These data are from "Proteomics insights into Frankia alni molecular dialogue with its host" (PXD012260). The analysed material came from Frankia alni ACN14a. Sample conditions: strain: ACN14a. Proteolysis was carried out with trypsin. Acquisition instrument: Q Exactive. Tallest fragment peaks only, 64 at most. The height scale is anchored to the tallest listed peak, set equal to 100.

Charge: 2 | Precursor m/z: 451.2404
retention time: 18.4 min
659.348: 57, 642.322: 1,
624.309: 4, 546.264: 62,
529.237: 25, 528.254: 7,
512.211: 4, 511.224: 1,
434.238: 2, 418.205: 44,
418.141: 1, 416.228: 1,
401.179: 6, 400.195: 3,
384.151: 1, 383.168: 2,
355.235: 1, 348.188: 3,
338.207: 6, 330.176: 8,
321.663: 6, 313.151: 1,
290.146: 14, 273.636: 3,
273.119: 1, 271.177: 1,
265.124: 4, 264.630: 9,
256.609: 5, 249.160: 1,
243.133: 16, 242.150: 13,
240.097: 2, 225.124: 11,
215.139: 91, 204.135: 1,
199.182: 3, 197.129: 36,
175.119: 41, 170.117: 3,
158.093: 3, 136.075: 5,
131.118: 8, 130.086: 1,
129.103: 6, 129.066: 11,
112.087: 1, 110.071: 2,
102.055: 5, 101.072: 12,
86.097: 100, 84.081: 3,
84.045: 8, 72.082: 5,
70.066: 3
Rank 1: EILQQDR - firm
Formula: C37H64N12O14
Backbone bonds with an ion: 5 of 6
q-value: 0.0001
Precursor neutral mass: 900.466 Da
Ion assignments:
Imm-E-H2O 84.05
Imm-L/I 86.10
Imm-Q 101.07
a1 102.06
Imm-R-NH3 112.09
y1-NH3 158.09
y1 175.12
a2 215.14
b2-H2O 225.12
internal LQ 242.15
b2 243.13
y4-H2O 2+ 264.63
y4-NH3 2+ 265.12
y2-NH3 273.12
y4 2+ 273.64
y2 290.15
y5-NH3 2+ 321.66
y5 2+ 330.18
b3-H2O 338.21
internal ILQ 355.24
y3-H2O 400.20
y3-NH3 401.18
y3 418.21
y4-H2O 528.25
y4-NH3 529.24
y4 546.26
y5-NH3 642.32
y5 659.35